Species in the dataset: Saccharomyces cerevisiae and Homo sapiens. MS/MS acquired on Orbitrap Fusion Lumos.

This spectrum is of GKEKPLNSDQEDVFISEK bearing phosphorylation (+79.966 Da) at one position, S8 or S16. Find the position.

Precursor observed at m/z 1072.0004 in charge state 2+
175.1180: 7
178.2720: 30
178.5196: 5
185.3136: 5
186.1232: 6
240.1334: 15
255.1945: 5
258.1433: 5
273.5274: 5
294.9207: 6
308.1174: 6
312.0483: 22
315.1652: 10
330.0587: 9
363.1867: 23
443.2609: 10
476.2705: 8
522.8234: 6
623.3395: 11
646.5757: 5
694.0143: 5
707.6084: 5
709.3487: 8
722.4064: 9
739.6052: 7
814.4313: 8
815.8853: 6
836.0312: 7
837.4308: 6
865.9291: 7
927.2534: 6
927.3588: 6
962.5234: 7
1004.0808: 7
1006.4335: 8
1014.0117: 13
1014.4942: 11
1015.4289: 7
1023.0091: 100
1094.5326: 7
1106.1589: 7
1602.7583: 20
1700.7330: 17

Take y3 at 363.1867, y5 at 623.3395 and y6 at 722.4064: this evidence fits S8 and not S16. S8 carries the modification: GKEKPLNS(ph)DQEDVFISEK.

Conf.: high, 99%
Peak identities: 186.12 = b2, 258.14 = y2-H2O, 315.17 = b3, 363.19 = y3, 443.26 = b4, 476.27 = y4, 623.34 = y5, 722.41 = y6, 837.43 = y7, 865.93 = y15-H3PO4 2+, 1023.01 = precursor-H3PO4 2+, 1094.53 = y9, 1602.76 = y14-H3PO4, 1700.73 = y14